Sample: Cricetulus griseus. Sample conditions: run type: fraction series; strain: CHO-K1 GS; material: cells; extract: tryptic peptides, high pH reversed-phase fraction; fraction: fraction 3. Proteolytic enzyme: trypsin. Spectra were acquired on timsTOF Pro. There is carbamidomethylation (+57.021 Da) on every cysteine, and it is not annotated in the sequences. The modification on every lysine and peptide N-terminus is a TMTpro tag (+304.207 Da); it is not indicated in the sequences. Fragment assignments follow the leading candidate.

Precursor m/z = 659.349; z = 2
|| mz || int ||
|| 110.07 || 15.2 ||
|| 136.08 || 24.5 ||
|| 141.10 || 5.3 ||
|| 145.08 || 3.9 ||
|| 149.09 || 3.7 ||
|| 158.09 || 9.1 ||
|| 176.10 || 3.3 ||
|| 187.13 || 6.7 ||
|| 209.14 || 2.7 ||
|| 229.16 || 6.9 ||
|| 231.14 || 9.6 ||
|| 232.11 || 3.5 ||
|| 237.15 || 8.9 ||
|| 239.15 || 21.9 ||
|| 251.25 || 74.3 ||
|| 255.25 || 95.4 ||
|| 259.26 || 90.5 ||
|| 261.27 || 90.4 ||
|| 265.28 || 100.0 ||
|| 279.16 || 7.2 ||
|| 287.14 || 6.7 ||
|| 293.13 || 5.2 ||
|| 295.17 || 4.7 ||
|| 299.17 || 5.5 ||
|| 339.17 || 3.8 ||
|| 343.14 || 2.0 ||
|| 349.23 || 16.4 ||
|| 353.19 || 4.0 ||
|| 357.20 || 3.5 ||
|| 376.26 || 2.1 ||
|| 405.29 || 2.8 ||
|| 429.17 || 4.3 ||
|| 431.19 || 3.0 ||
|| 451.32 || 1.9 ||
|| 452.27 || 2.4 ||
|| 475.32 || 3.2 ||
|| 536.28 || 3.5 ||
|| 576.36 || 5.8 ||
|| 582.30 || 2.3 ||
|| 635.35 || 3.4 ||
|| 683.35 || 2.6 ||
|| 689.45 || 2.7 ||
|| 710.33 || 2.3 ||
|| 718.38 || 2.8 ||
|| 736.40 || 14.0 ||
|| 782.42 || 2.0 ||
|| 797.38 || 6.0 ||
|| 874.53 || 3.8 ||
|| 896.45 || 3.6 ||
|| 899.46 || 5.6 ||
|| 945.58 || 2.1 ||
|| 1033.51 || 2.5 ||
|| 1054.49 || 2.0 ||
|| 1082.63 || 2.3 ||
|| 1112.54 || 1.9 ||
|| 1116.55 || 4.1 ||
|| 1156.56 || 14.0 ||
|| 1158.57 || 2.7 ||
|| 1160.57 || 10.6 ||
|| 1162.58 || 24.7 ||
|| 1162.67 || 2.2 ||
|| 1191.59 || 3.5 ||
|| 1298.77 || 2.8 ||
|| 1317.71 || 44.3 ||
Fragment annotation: imm. Y at 136.08; b(4) at 736.40; y(1)-NH3 at 158.09; b(5) at 899.46; b(2) at 536.28; b(3) at 635.35; b(4)-H2O at 718.38; y(5) at 683.35; y(4) at 582.30; y(6) at 782.42
Assignment: ACVTYFPR (90%)
Modifications: only the fixed ones | Formula: C54[13C]7H93N13[15N]2O15S | Calculated mass: 1316.6872 Da | Matched intensity: 8% | Bond coverage: 4 of 7 | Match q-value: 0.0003
Probably mixed in: GITINAAHVEYSTAAR (3+, m/z 660.03): b(2) at 475.32; b(3) at 576.36; b(4) at 689.45; y(7) at 797.38; b(6) at 874.53; y(8) at 896.45; b(8) at 1082.63